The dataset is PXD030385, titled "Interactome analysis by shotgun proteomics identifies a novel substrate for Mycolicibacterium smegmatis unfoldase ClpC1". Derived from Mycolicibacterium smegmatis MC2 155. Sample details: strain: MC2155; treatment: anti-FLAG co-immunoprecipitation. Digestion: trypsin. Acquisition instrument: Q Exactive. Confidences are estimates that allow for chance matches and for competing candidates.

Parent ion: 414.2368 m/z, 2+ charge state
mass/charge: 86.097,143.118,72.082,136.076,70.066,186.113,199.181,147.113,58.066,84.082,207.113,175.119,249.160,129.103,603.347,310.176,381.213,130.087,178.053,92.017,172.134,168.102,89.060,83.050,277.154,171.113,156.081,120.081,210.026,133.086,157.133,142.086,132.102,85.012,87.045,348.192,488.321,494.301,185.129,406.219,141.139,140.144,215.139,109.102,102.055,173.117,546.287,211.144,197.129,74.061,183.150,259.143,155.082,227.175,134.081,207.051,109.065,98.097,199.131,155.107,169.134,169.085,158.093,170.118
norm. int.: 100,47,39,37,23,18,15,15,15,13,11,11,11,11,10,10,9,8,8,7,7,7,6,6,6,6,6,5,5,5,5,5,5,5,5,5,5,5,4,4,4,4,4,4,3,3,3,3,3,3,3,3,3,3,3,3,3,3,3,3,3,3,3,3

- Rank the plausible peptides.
  GLYIAYK [confident, 98%]

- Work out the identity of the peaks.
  {"K-17 immonium": 84.082, "L/I immonium": 86.097, "y1-18": 129.103, "y1-17": 130.087, "Y immonium": 136.076, "a2": 143.118, "y1": 147.113, "b2": 171.113, "y2": 310.176, "int(YIA)": 348.192, "y3": 381.213, "y4": 494.301}

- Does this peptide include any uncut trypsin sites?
  The peptide contains none.

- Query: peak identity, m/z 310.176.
  The signal at m/z 310.176 is annotated y2: the last 2 residues (YK), charge 1+.

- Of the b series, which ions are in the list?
  b2.

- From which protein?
  Glycine/D-amino acid oxidase (MSMEG_6471, A0R696), residues 445 to 451 (not unique: other genes encoding it, 1).